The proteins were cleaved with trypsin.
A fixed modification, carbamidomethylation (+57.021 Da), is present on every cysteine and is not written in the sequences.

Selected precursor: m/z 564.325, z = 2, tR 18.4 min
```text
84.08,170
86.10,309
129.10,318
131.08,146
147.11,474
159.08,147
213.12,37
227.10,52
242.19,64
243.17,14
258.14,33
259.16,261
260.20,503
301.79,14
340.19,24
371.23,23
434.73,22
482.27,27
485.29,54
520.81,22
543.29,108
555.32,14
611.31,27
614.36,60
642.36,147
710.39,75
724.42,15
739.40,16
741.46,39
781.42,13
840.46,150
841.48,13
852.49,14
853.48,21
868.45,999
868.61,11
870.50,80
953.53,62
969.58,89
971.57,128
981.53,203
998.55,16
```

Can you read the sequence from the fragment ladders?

The precursor ion (m/z 564.325, charge 2+) has a neutral mass of 1126.635 Da.

We read the y series from the C-terminus, starting from water plus a proton (19.018):
y1 147.11: +128.09 = K
y2 260.20: +113.09 = L/I
y(n) 741.46: +481.26 = a gap, left open
y(n) 870.50: +129.04 = E
y(n) 969.58: +99.08 = V
Step from the last y ion to MH+: 158.06 = a gap, perhaps A + S, or G + T

Here is the b series, read from the N-terminus and starting from a proton (1.007):
b2 159.08: +158.07 = a gap, perhaps A + S, or G + T
b3 258.14: +99.06 = V
b5 543.29: +285.15 = a gap, perhaps E + R, or V + W
b6 642.36: +99.07 = V
b7 739.40: +97.04 = P
b8 868.45: +129.05 = E
b9 981.53: +113.08 = L/I
From the last b ion up to MH+ less water: 128.10 = K

b 543.29 plus y 741.46 differs from the neutral mass plus two protons by 156.10 = R

What the steps support is [158.07 Da]VERVPELK; they leave the rest open. I and L are not distinguished.

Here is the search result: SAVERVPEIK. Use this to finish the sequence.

The gap of 158.07 is SA, calculated 158.069.
Calculated mass 1126.635 Da; observed 1126.635 Da.

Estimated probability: 99%
Peak labels: 84.08 is immonium K-NH3, 86.10 is immonium L/I, 129.10 is y1-H2O, 131.08 is a2, 147.11 is y1, 159.08 is b2, 227.10 is internal PE, 242.19 is y2-H2O, 243.17 is y2-NH3, 258.14 is b3, 260.20 is y2, 340.19 is internal PEI, 371.23 is y6(2+), 434.73 is b8(2+), 482.27 is b9-H2O(2+), 485.29 is y8(2+), 520.81 is y9(2+), 543.29 is b5, 555.32 is prec-H2O(2+), 642.36 is b6, 739.40 is b7, 741.46 is y6, 840.46 is a8, 852.49 is y7-H2O, 853.48 is y7-NH3, 868.45 is b8, 870.50 is y7, 969.58 is y8, 981.53 is b9